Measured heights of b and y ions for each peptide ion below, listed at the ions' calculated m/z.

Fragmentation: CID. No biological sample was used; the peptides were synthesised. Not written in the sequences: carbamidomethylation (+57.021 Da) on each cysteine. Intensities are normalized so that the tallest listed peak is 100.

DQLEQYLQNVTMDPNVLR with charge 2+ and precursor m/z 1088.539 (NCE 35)
	357.177 | 1 (b3)
	387.271 | 1 (y3)
	486.219 | 2 (b4)
	598.367 | 100 (y5)
	614.278 | 3 (b5)
	713.394 | 86 (y6)
	777.341 | 6 (b6)
	844.435 | 26 (y7)
	845.933 | 6 (y14++)
	890.425 | 14 (b7)
	910.454 | 2 (y15++)
	945.482 | 76 (y8)
	966.996 | 2 (y16++)
	1018.484 | 15 (b8)
	1031.025 | 3 (y17++)
	1044.551 | 20 (y9)
	1132.527 | 6 (b9)
	1158.594 | 28 (y10)
	1231.595 | 52 (b10)
	1286.652 | 19 (y11)
	1332.643 | 15 (b11)
	1399.736 | 13 (y12)
	1463.683 | 45 (b12)
	1562.800 | 10 (y13)
	1578.710 | 26 (b13)
	1675.763 | 2 (b14)
	1690.858 | 4 (y14)
	1888.875 | 4 (b16)
	1932.985 | 2 (y16)

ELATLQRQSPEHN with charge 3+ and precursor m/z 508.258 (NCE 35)
	243.134 | 2 (b2)
	248.611 | 8 (y4++)
	292.127 | 2 (y5++)
	406.735 | 8 (b7++)
	434.207 | 34 (y7++)
	470.764 | 6 (b8++)
	496.215 | 100 (y4)
	498.236 | 78 (y8++)
	554.778 | 54 (y9++)
	583.247 | 12 (y5)
	605.302 | 34 (y10++)
	640.821 | 32 (y11++)
	695.857 | 2 (b12++)
	697.363 | 4 (y12++)
	711.306 | 4 (y6)

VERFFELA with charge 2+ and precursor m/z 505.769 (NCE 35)
	203.139 | 9 (y2)
	229.118 | 2 (b2)
	266.648 | 1 (b4++)
	332.182 | 2 (y3)
	385.219 | 4 (b3)
	391.713 | 2 (y6++)
	404.703 | 5 (b6++)
	456.235 | 2 (y7++)
	461.245 | 100 (b7++)
	479.250 | 2 (y4)
	532.288 | 2 (b4)
	626.318 | 2 (y5)
	679.356 | 8 (b5)
	782.420 | 4 (y6)
	808.399 | 31 (b6)
	921.483 | 5 (b7)

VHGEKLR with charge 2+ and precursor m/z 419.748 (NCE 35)
	175.119 | 4 (y1)
	237.135 | 53 (b2)
	288.203 | 2 (y2)
	294.156 | 3 (b3)
	370.214 | 90 (y6++)
	545.341 | 4 (y4)
	602.362 | 100 (y5)
	664.378 | 2 (b6)
	739.421 | 1 (y6)

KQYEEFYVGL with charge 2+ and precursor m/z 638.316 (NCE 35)
	189.123 | 16 (y2)
	288.192 | 17 (y3)
	420.224 | 4 (b3)
	451.255 | 18 (y4)
	494.724 | 21 (b7++)
	544.258 | 51 (b8++)
	549.267 | 12 (b4)
	572.769 | 57 (b9++)
	598.324 | 17 (y5)
	678.309 | 17 (b5)
	727.366 | 7 (y6)
	825.378 | 30 (b6)
	856.409 | 3 (y7)
	988.441 | 57 (b7)
	1019.472 | 3 (y8)
	1087.510 | 100 (b8)
	1144.531 | 14 (b9)

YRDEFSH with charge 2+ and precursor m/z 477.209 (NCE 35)
	156.077 | 55 (y1)
	243.109 | 16 (y2)
	320.172 | 8 (b2)
	390.177 | 12 (y3)
	395.678 | 3 (y6++)
	399.674 | 2 (b6++)
	435.199 | 20 (b3)
	519.220 | 8 (y4)
	564.241 | 26 (b4)
	634.247 | 11 (y5)
	711.310 | 43 (b5)
	798.342 | 100 (b6)

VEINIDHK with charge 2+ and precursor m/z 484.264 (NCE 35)
	147.113 | 2 (y1)
	229.118 | 61 (b2)
	284.172 | 17 (y2)
	313.666 | 1 (y5++)
	342.202 | 6 (b3)
	370.208 | 41 (y6++)
	399.199 | 15 (y3)
	411.211 | 3 (b7++)
	434.730 | 20 (y7++)
	456.245 | 11 (b4)
	512.283 | 12 (y4)
	569.329 | 6 (b5)
	626.326 | 46 (y5)
	684.356 | 9 (b6)
	739.410 | 100 (y6)
	821.415 | 7 (b7)
	868.452 | 10 (y7)

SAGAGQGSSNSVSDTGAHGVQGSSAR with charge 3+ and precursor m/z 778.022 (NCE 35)
	287.135 | 3 (b4)
	344.156 | 2 (b5)
	449.728 | 3 (y9++)
	472.215 | 4 (b6)
	477.242 | 2 (y5)
	513.757 | 2 (y11++)
	529.237 | 1 (b7)
	564.281 | 16 (y12++)
	605.300 | 3 (y6)
	616.269 | 1 (b8)
	621.795 | 3 (y13++)
	665.311 | 15 (y14++)
	704.369 | 2 (y7)
	714.845 | 7 (y15++)
	758.361 | 9 (y16++)
	761.390 | 6 (y8)
	815.382 | 11 (y17++)
	817.344 | 1 (b10)
	858.898 | 23 (y18++)
	864.383 | 1 (b20++)
	898.449 | 2 (y9)
	902.414 | 25 (y19++)
	904.375 | 2 (b11)
	930.925 | 100 (y20++)
	994.954 | 15 (y21++)
	1003.444 | 1 (b12)
	1023.465 | 52 (y22++)
	1058.984 | 2 (y23++)
	1079.473 | 1 (b25++)
	1087.495 | 7 (y24++)
	1127.555 | 3 (y12)
	1205.503 | 2 (b14)

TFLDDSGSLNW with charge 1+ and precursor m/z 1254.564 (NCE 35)
	477.234 | 2 (b4)
	576.278 | 7 (y5)
	592.261 | 7 (b5)
	663.310 | 30 (y6)
	679.293 | 6 (b6)
	736.315 | 14 (b7)
	778.337 | 27 (y7)
	823.347 | 21 (b8)
	893.364 | 26 (y8)
	936.431 | 56 (b9)
	1006.448 | 76 (y9)
	1050.474 | 100 (b10)
	1153.516 | 2 (y10)

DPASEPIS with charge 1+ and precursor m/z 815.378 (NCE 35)
	284.124 | 17 (b3)
	316.187 | 24 (y3)
	371.156 | 6 (b4)
	445.229 | 7 (y4)
	500.199 | 100 (b5)
	532.261 | 6 (y5)
	597.251 | 8 (b6)
	603.298 | 1 (y6)
	700.351 | 4 (y7)
	710.336 | 78 (b7)

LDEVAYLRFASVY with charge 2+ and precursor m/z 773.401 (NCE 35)
	281.150 | 8 (y2)
	358.161 | 6 (b3)
	368.182 | 17 (y3)
	439.219 | 5 (y4)
	457.229 | 8 (b4)
	528.266 | 8 (b5)
	545.290 | 2 (y9++)
	554.295 | 5 (b9++)
	586.287 | 11 (y5)
	589.814 | 14 (b10++)
	594.824 | 3 (y10++)
	633.330 | 33 (b11++)
	659.346 | 15 (y11++)
	682.864 | 35 (b12++)
	691.330 | 14 (b6)
	716.859 | 6 (y12++)
	742.388 | 45 (y6)
	804.414 | 14 (b7)
	855.472 | 23 (y7)
	960.515 | 29 (b8)
	1018.536 | 26 (y8)
	1089.573 | 23 (y9)
	1107.583 | 14 (b9)
	1178.620 | 100 (b10)
	1188.641 | 5 (y10)
	1265.652 | 27 (b11)
	1317.684 | 2 (y11)
	1364.721 | 6 (b12)